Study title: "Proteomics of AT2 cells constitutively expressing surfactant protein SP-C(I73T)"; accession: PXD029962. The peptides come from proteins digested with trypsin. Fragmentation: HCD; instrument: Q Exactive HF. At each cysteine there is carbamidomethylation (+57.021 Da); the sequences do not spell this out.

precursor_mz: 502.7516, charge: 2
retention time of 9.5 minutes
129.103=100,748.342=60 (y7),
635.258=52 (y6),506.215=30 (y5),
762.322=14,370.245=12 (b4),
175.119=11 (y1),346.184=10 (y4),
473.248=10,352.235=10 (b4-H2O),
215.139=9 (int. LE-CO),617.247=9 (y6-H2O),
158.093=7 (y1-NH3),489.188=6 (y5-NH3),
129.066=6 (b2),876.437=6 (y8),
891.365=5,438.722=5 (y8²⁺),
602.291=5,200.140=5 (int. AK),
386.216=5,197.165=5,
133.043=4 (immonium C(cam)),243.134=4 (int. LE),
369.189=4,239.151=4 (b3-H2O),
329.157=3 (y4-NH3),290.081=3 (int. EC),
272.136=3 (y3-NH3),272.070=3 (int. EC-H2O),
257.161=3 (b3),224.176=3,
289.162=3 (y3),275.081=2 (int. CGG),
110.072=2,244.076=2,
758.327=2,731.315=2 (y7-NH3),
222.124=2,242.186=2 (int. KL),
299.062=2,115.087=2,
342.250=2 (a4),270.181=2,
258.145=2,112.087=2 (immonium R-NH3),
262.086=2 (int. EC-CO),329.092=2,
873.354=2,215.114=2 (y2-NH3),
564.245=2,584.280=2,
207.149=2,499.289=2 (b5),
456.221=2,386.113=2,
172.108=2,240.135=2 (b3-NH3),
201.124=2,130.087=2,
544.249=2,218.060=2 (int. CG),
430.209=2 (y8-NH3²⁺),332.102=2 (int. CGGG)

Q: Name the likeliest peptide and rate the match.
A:
  GAKLECGGGR | confident

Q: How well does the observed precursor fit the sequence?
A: The m/z calculates to 502.7507, so the error is +1.7 ppm.

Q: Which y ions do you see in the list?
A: y1, y3, y4, y5, y6, y7 and y8.

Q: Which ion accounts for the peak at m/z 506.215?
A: m/z: 506.215 | Ion: y5 | Description: the last 5 residues (CGGGR), charge 1+